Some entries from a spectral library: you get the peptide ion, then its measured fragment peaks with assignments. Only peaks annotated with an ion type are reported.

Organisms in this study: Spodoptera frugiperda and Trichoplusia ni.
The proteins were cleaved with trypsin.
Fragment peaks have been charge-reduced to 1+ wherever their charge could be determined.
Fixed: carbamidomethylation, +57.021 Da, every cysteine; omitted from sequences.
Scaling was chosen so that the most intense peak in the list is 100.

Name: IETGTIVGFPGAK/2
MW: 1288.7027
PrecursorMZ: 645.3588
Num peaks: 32
120.081 24 immonium F
129.066 2 internal GA
129.102 13 y_1-H2O
130.086 6 y_1-NH3
147.113 10 y_1
155.081 5 internal PG
159.077 4 internal TG
185.165 10 internal IV-CO
200.139 3 y_2-H2O
213.087 4 internal ET-H2O
213.160 7 internal IV
215.139 62 a_2
218.150 7 y_2
226.119 12 internal PGA
231.097 3 internal ET
242.114 8 internal TGT-H2O
243.134 37 b_2
260.124 7 internal TGT
275.171 6 y_3
326.169 2 b_3-H2O
354.213 7 y_4-H2O
355.196 7 y_4-NH3
372.224 100 y_4
484.240 6 b_5-H2O
519.293 9 y_5
576.314 32 y_6
658.358 3 y_7-NH3
675.383 30 y_7
788.468 9 y_8
889.518 3 y_9
946.535 6 y_10
1047.584 12 y_11
Conf.: 0.99

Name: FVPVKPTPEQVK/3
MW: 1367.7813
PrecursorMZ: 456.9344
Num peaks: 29
120.081 100 immonium F
129.102 69 y_1-H2O
130.087 8 y_1-NH3
147.113 12 y_1
169.134 36 internal VP-CO
171.113 3 internal PT-CO
197.129 15 internal VP
199.108 3 internal PT
219.149 54 a_2
226.155 2 internal KP
227.103 3 internal PE
228.171 7 y_2-H2O
246.181 5 y_2
247.144 7 b_2
325.223 3 internal PVK
355.161 11 internal PEQ
357.214 3 y_3-NH3
374.240 2 y_3
454.228 4 internal PEQV
485.274 2 y_4-H2O
600.336 27 y_5
602.361 6 y_11-H2O(2+)
652.328 4 internal PTPEQV
701.383 4 y_6
780.426 6 y_7-H2O
798.436 34 y_7
926.531 17 y_8
1104.642 2 y_10-H2O
1122.651 7 y_10
Conf.: 0.99

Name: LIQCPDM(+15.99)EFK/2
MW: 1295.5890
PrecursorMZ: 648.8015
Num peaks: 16
120.081 58 immonium F
129.102 36 y_1-H2O
130.086 19 y_1-NH3
147.113 35 y_1
199.181 100 a_2
227.175 26 b_2
294.181 23 y_2
506.261 15 y_4-CH4SO
570.264 17 y_4
612.311 17 b_5
718.340 47 y_6-CH4SO
782.337 68 y_6
878.371 23 y_7-CH4SO
942.357 15 y_7
1052.411 18 y_8-H2O
1053.400 12 y_8-NH3
Conf.: 0.99

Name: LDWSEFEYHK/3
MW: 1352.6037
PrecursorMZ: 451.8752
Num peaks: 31
110.072 53 immonium H
120.081 93 immonium F
129.102 19 y_1-H2O
130.086 14 y_1-NH3
136.076 11 immonium Y
147.113 19 y_1
159.092 100 immonium W
189.087 10 internal SE-CO
201.123 28 a_2
217.082 12 internal SE
229.118 18 b_2
249.123 10 internal EF-CO
256.109 11 internal WS-H2O
266.161 32 y_2-H2O
274.119 92 internal WS
277.118 13 internal EF
284.172 48 y_2
301.129 22 internal YH
302.112 21 internal DW
417.693 4 y_6-H2O(2+)
430.172 9 internal EYH
447.236 28 y_3
493.192 6 internal SEFE
558.267 12 y_4-H2O
576.278 11 y_4
723.347 30 y_5
834.375 6 y_6-H2O
852.388 15 y_6
921.409 8 y_7-H2O
939.420 55 y_7
1108.473 7 y_8-NH3
Conf.: 0.99

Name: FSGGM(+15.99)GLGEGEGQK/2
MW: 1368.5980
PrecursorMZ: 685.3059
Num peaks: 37
120.081 100 immonium F
129.102 20 y_1-H2O
130.086 10 y_1-NH3
147.113 20 y_1
158.092 4 internal GQ-CO
186.087 6 internal GQ
187.072 8 internal GE
202.082 12 internal SGG
205.064 8 internal GM(+15.99)
207.113 38 a_2
217.097 9 b_2-H2O
235.107 12 b_2
244.094 4 internal GEG
257.161 5 y_2-H2O
258.145 6 y_2-NH3
262.086 9 internal GGM(+15.99)
274.119 10 b_3-H2O
275.172 4 y_2
315.166 4 y_3-NH3
319.107 6 internal GGM(+15.99)G
332.193 32 y_3
349.117 7 internal SGGM(+15.99)
432.190 8 b_5-CH4SO
461.236 6 y_4
518.258 35 y_5
647.298 11 y_6
687.297 6 y_7-NH3
704.320 77 y_7
817.405 14 y_8
857.402 3 y_9-NH3
874.427 45 y_9
957.463 11 y_10-CH4SO
1014.487 9 y_11-CH4SO
1071.507 23 y_12-CH4SO
1078.480 3 y_11
1135.508 8 y_12
1158.538 13 y_13-CH4SO
Conf.: 0.99